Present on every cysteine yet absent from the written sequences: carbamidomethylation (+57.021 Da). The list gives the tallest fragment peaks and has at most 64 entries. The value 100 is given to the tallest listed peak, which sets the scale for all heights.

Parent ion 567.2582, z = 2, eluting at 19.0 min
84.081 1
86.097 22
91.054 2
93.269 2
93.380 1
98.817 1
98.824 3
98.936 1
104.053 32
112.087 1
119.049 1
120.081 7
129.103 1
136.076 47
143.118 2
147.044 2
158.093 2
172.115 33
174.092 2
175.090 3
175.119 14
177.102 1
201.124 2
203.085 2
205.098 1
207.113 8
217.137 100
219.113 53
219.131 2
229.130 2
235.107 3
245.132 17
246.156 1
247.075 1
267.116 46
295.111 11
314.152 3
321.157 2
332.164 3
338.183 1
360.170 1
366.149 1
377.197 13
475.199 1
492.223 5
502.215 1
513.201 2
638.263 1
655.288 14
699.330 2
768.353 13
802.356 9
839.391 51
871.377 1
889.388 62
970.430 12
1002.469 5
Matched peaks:
mz,ion
175.119,y1+
246.156,y2+
377.197,y3+
492.223,y4+
655.288,y5+
802.356,y6+
889.388,y7+
1002.469,y8+
245.132,b2+
332.164,b3+
158.093,y1-NH3+
229.130,y2-NH3+
360.170,y3-NH3+
475.199,y4-NH3+
638.263,y5-NH3+
871.377,y7-H2O+
314.152,b3-H2O+
217.137,a2+
175.090,MA-CO internal
201.124,IS internal
203.085,MA internal
207.113,SF-CO internal
235.107,SF internal
247.075,DM internal
513.201,SFYD internal
86.097,immonium L/I
104.053,immonium M
112.087,immonium R-NH3
120.081,immonium F
136.076,immonium Y
Rank 1: MISFYDMAR
Confidence: fairly high
Mods: none
Molecular formula: C50H76N12O14S2
Mass error: -2.4 ppm
Intensity explained: 61%
Cleavages seen: 8 of 8
Source protein: V-type proton ATPase catalytic subunit A (Atp6v1a, P50516)
Location: 544-552
Precursor neutral mass: 1132.502 Da
Peptide ends: one end was not made by the enzyme
Residues the ladder does not order: none

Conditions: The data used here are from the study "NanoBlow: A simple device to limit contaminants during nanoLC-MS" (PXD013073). In terms of species, the sample is from Mus musculus. Recorded for this sample: material: brain tryptic digest; dose: 500 ng peptide injected. Peptides were produced with trypsin as the protease. Run on Q Exactive, fragmented with HCD.